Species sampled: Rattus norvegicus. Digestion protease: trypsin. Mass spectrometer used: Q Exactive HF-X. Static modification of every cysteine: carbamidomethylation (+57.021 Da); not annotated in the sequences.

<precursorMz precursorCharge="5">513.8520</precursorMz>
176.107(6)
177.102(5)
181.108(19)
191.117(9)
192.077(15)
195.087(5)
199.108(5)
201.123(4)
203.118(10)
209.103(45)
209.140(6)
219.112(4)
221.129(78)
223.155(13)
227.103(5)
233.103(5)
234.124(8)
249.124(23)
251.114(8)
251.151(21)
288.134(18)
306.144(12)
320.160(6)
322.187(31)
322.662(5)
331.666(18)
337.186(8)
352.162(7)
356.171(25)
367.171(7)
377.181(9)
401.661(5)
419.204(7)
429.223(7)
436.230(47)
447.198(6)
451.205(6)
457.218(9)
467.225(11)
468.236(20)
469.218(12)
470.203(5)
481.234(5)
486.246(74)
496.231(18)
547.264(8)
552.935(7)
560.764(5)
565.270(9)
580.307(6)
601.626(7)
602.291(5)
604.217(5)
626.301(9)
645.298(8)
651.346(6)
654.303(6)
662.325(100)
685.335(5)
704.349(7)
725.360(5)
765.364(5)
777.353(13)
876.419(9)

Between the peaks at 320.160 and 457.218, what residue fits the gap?
That is a gap of 137.058, so it matches histidine (H) (residue mass 137.059).

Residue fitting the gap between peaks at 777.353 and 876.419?
gap=99.066; residue=valine (V); residue mass=99.068

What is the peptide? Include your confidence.
TFAHLSELHCDKLHVDPENFR (99%)

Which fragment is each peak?
322.187: y2+ | 436.230: y3+ | 565.270: y4+ | 662.325: y5+ | 331.666: y5++ | 777.353: y6+ | 876.419: y7+ | 765.364: y12++ | 249.124: b2+ | 320.160: b3+ | 457.218: b4+ | 419.204: y3-NH3+ | 547.264: y4-H2O+ | 645.298: y5-NH3+ | 322.662: y5-H2O++ | 221.129: a2+ | 429.223: a4+ | 181.108: internal AH-CO | 191.117: internal FA-CO | 199.108: internal PE-CO | 201.123: internal LS | 209.103: internal AH | 219.112: internal FA | 223.155: internal HL-CO | 227.103: internal PE | 251.151: internal HL | 352.162: internal HVD | 356.171: internal FAH | 467.225: internal HLSE

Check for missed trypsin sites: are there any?
The chain stayed uncut after K12, which makes 1.